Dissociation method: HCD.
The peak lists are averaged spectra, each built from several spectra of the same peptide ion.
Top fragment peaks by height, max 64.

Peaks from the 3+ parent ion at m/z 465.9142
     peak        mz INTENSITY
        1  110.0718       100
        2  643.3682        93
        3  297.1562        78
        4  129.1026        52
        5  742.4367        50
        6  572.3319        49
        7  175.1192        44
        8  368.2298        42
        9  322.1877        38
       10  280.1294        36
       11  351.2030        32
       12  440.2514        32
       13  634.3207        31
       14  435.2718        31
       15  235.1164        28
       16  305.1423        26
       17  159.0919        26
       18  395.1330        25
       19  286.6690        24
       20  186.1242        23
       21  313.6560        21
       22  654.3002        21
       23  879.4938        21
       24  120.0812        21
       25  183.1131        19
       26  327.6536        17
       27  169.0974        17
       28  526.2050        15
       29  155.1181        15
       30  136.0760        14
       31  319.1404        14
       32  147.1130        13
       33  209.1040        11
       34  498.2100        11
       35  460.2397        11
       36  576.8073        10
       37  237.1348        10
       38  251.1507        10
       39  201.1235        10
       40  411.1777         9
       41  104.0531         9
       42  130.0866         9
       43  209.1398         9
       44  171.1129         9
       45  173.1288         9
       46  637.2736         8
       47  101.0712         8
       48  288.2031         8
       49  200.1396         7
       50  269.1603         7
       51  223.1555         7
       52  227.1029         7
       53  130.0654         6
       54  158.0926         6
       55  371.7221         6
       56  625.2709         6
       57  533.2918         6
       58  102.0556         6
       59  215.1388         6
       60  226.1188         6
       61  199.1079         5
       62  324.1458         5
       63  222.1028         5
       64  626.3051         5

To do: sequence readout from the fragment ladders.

The uncharged mass of the precursor at m/z 465.9142 (3+) is 1394.721 Da.

The y series goes from the C-terminus, and its starting value is water plus a proton (19.018):
y1 175.1192: +156.1014 = R
y2 322.1877: +147.0685 = F
y3 435.2718: +113.0841 = L/I
y4 572.3319: +137.0601 = H
y5 643.3682: +71.0363 = A
y6 742.4367: +99.0685 = V
y7 879.4938: +137.0571 = H
From the final y ion to the whole peptide (MH+): 516.23 = an unassigned stretch

Partial sequence: <gap 516.23>HVAHLFR. Any L could be I.

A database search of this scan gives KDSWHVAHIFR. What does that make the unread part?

516.23 Da is KDSW, whose residues add up to 516.233.
Peptide mass: 1394.721 Da (calculated).

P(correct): 99%
Peak identities:
110.0718: immonium H
643.3682: y5
742.4367: y6
572.3319: y4
175.1192: y1
322.1877: y2
440.2514: y7^2
634.3207: y10^2
435.2718: y3
159.0919: immonium W
286.6690: y4^2
654.3002: b5
879.4938: y7
120.0812: immonium F
327.6536: b5^2
526.2050: internal-DSWH
319.1404: b5-NH3^2
209.1040: internal-AH
460.2397: precursor-NH3^3
576.8073: y9^2
237.1348: internal-HV
251.1507: internal-HI
411.1777: internal-SWH
209.1398: internal-HV-CO
171.1129: internal-VA
637.2736: b5-NH3
223.1555: internal-HI-CO
227.1029: b2-NH3
158.0926: y1-NH3
371.7221: y6^2
533.2918: y8^2
226.1188: b2-H2O
324.1458: internal-WH
626.3051: a5